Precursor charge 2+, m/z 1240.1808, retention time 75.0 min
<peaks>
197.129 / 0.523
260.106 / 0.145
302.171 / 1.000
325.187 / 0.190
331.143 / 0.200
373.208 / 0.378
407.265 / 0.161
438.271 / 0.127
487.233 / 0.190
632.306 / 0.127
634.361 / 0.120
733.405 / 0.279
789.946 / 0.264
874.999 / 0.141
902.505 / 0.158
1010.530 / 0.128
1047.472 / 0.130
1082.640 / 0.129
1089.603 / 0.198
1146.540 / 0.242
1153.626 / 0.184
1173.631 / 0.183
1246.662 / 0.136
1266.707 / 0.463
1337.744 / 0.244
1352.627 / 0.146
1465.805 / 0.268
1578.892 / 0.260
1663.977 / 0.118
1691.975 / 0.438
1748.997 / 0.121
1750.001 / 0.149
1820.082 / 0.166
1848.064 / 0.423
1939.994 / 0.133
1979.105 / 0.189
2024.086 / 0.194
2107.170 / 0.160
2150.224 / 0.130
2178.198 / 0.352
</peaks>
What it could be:
- ALASIPSRDELIAQLLGVMQAPVS [toss-up]
- ALASIPSRDELLAQLLGVMQAPVS [toss-up]
The I/L forms fit the peaks equally well.
Ions assigned, assuming the first: int(PV) at 197.13, int(MQ) at 260.11, y3 at 302.17, b4-H2O at 325.19, int(MQA) at 331.14, y4 at 373.21, b5-H2O at 438.27, y6 at 632.31, b14 2+ at 733.41, b15 2+ at 789.95, b17 2+ at 875.00, b21 2+ at 1089.60, b11 at 1153.63, b12 at 1266.71, b13 at 1337.74, b14 at 1465.81, b15 at 1578.89, a16 at 1663.98, b16 at 1691.98, b17 at 1749.00, b17 M+1 at 1750.00, b18 at 1848.06, b19 at 1979.11, y19 at 2024.09, b20 at 2107.17, b21 at 2178.20

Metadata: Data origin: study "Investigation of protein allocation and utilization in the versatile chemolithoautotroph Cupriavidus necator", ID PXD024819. The sample was prepared from Cupriavidus necator H16. The sample: strain: H16 (DSM 428); genome: GCA_000009285.2; material: whole cells; setting: chemostat steady state; medium: minimal medium, ammonium limitation (fructose carbon source); dilution rate: 0.25 per hour. The proteins were cleaved with trypsin. Precursors were fragmented using HCD; instrument: Q Exactive HF.